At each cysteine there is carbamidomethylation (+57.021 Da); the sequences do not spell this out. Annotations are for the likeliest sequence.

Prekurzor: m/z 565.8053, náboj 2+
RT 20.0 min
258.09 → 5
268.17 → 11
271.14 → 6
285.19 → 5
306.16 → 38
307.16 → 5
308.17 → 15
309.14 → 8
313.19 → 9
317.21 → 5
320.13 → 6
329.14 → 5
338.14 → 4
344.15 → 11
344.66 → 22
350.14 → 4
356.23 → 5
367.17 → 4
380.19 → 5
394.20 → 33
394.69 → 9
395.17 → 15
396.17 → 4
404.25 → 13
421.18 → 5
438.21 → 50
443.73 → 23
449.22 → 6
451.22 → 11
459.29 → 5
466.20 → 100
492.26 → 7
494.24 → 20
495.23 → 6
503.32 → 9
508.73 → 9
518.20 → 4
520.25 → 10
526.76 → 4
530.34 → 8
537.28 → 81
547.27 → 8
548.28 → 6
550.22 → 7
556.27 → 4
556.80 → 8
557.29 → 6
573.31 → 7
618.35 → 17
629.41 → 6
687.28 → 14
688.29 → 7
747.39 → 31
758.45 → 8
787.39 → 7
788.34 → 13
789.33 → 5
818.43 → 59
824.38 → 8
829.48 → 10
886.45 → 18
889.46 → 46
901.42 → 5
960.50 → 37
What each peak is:
317.21	y3 +GLK
404.25	y4 +S
503.32	y5 +V
618.35	y6 +D
747.39	y7 +E
818.43	y8 +A
889.46	y9 +A
960.50	y10 +A
313.19	b4
556.80	parent-H2O++
557.29	parent-NH3++
344.15	int(EDV)
Sequence: GLAAAEDVSGLK, probability 99%
PTMs: none
Elemental formula: C48H83N13O18
Calculated monoisotopic mass: 1129.5979 Da
Error: -1.6 ppm
Explained intensity: 26%
Protein: Radical SAM domain protein (MXAN_4600, Q1D3K5)
Location: 211-222
Taxon: Myxococcus xanthus

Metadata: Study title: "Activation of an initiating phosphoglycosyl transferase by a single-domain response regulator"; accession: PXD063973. Sample: Myxococcus xanthus DK 1622. Conditions of this sample: strain: DK1622 background; material: cells. Enzyme used for proteolysis: trypsin. Spectra were recorded on Orbitrap Exploris 480 using HCD fragmentation.